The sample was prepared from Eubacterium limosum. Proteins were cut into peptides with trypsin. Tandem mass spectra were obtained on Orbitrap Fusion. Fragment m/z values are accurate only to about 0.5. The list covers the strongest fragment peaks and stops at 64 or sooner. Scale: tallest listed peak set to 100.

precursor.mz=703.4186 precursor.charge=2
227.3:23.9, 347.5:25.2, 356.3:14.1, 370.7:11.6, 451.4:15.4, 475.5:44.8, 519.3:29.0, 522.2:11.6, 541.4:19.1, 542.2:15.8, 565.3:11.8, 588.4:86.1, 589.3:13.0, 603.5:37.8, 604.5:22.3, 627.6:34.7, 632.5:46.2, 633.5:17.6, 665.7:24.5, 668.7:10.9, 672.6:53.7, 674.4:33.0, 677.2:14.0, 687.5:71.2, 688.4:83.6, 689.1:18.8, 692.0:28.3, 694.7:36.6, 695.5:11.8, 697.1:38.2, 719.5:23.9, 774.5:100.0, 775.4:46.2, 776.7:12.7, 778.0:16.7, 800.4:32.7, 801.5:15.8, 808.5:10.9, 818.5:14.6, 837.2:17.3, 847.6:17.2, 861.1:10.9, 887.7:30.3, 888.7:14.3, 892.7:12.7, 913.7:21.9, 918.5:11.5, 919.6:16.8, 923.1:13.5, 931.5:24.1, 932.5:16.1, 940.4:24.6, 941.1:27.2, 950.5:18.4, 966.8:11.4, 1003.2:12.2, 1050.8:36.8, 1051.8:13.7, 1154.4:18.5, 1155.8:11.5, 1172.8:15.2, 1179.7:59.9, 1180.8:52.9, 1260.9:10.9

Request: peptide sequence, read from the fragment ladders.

The 2+ precursor ion, m/z 703.4186, has neutral mass 1404.823 Da.

The y series goes from the C-terminus, and its starting value is water plus a proton (19.018):
y 347.5: +328.5 = a gap, left open
y 475.5: +128.0 = K/Q
y 588.4: +112.9 = L/I
y 687.5: +99.1 = V
y 774.5: +87.0 = S
y 887.7: +113.2 = L/I
y 1050.8: +163.1 = Y
y 1179.7: +128.9 = E
From: last y ion; to: whole peptide (MH+); difference: 226.1 = a gap, perhaps E + P, or L/I + L/I

From the N-terminus, the b series, with one proton (1.007) as its origin:
b2 227.3: +226.3 = a gap, perhaps E + P, or L/I + L/I
b3 356.3: +129.0 = E
b4 519.3: +163.0 = Y
b5 632.5: +113.2 = L/I
b6 719.5: +87.0 = S
b7 818.5: +99.0 = V
b8 931.5: +113.0 = L/I
b10 1172.8: +241.3 = a gap, perhaps K/Q + L/I
Gap between the last b ion and the whole peptide (MH+, less water): 215.0 = a gap, perhaps K/Q + S, or N + T

From b 1172.8, y 347.5 and the neutral mass: 113.5 = L/I

Reading, N- to C-terminus: [226.3]EYLSVL(K/Q)L[215.0] (unresolved stretches are given as masses). I and L are not distinguished.

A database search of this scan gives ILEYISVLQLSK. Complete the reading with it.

226.3 Da is IL, whose residues add up to 226.168.
215.0 Da is SK, whose residues add up to 215.127.
Whole peptide: calculated 1404.823 Da, measured 1404.823.

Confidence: 99%
Fragment ions:
227.3: b2
347.5: y3
356.3: b3
475.5: y4
519.3: b4
588.4: y5
589.3: y5 isotope
632.5: b5
633.5: b5 isotope
687.5: y6
694.7: precursor-H2O++
719.5: b6
774.5: y7
775.4: y7 isotope
800.4: b7-H2O
801.5: b7-H2O isotope
818.5: b7
887.7: y8
888.7: y8 isotope
913.7: b8-H2O
931.5: b8
932.5: b8 isotope
1050.8: y9
1051.8: y9 isotope
1155.8: b10-NH3
1172.8: b10
1179.7: y10
1180.8: y10 isotope